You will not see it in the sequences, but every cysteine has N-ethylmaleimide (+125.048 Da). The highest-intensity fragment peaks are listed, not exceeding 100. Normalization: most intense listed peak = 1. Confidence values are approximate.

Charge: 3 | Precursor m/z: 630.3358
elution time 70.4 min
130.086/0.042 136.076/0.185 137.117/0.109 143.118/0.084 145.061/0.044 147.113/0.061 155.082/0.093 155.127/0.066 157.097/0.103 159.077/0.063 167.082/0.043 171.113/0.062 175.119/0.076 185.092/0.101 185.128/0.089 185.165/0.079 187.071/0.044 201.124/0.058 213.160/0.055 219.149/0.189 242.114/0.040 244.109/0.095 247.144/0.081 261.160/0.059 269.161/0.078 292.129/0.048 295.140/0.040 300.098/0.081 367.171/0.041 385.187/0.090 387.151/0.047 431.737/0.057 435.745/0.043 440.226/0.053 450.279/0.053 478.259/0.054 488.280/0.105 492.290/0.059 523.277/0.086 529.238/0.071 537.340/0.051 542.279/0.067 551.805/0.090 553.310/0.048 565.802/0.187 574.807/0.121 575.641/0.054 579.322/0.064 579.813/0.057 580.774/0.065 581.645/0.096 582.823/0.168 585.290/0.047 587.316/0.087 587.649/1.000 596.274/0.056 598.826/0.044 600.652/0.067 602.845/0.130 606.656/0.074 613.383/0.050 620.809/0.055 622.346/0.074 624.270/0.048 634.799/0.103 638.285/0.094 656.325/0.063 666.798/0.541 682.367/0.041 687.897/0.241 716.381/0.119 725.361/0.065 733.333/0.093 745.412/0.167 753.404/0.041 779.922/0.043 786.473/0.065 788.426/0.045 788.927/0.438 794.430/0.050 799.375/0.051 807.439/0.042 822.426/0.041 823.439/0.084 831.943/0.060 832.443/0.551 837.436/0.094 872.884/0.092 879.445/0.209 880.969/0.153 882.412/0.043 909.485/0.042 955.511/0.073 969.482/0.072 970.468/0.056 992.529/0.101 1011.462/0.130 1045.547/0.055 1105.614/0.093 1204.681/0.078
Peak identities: {"136.076": "imm Y", "137.117": "y(1)-H2O", "155.127": "y(1)", "242.114": "internal GPS", "295.140": "b(4)-H2O", "387.151": "internal PSSD", "440.226": "y(6)^2", "450.279": "y(3)", "553.310": "y(8)^2", "579.322": "y(4)", "587.649": "y(15)^3", "602.845": "y(9)^2", "606.656": "y(16)^3", "687.897": "y(11)^2", "716.381": "y(5)", "745.412": "y(12)^2", "779.922": "y(13)-H2O^2", "788.927": "y(13)^2", "823.439": "y(14)-H2O^2", "832.443": "y(14)^2", "879.445": "y(6)", "880.969": "y(15)^2", "909.485": "y(16)^2", "992.529": "y(7)", "1105.614": "y(8)", "1204.681": "y(9)"}
Possible identities:
#1 AGPSSDGIVLIYHEER[Label:13C(6)15N(4)]K[Label:13C(6)15N(2)], probability 99%
PTMs: a heavy SILAC label on R16 and a heavy SILAC label on K17
Formula: C70[13C]12H131N17[15N]6O27
Mass error: +2.4 ppm
Intensity explained: 42%
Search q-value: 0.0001
Species: Drosophila melanogaster
Measured neutral mass: 1887.986 Da

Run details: Sample organism: Drosophila melanogaster. The sample: strain: S2R+; material: cells; silac mix: Hakai knockdown (heavy) vs lacZ control knockdown (light), forward. Protein cleavage by trypsin. Mass spectrometer Q Exactive Plus, fragmentation HCD.